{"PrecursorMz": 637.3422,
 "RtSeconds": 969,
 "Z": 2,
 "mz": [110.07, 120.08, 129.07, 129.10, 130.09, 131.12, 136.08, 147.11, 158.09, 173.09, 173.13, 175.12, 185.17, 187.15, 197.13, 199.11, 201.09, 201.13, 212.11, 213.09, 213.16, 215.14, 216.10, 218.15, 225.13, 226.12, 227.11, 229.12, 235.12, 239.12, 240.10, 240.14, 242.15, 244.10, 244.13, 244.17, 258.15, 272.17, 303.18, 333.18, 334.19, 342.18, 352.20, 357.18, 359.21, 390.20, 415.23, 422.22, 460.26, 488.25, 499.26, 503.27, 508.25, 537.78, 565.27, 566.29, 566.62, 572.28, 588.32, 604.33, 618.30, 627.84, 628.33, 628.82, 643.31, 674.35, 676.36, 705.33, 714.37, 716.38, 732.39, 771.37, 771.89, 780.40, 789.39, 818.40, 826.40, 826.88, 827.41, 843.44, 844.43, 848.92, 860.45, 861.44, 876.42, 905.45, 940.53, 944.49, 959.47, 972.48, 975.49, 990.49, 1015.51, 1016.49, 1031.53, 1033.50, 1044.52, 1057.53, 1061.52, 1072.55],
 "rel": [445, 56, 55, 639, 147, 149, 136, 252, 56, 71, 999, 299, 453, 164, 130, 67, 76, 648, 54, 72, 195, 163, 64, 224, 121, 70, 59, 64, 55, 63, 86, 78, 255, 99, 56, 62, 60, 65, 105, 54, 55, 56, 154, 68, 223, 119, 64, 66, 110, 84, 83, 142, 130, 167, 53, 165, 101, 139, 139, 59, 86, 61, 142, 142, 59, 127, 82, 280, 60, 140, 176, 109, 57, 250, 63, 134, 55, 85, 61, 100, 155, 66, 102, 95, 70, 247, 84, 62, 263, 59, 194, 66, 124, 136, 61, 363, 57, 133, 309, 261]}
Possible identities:
1. VIAEEQTINEK | confident
Modified residues: none
Chemical formula: C54H92N14O21
Monoisotopic mass: 1272.6561 Da
Error: +10.7 ppm
Intensity explained: 22%
Bond coverage: 7 of 10
Measured neutral mass: 1272.670 Da
Order not fixed by the main ion series: V1-I2, T7-I8, N9-E10
Peaks accounted for: y1-H2O 129.10 | a2 185.17 | y9 1061.52 | y1 147.11 | b2 213.16 | y6 732.39 | y1-NH3 130.09 | p-NH3(2+) 628.82 | p-H2O(2+) 628.33 | y3 390.20 | y7-H2O 843.44 | y7 861.44 | y7-H2O(2+) 422.22 | y8 990.49 | y2-H2O 258.15 | y8-H2O 972.48 | y5 604.33
Probable co-eluting peptide: SLVDQGDKVDAK (2+), giving b2 201.13 | y2 218.15 | y3 333.18 | y8 860.45 | y9 975.49 | b10 1057.53

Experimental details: The digestion used trypsin. Mass spectrometer: Orbitrap Fusion. Fragmentation method: HCD.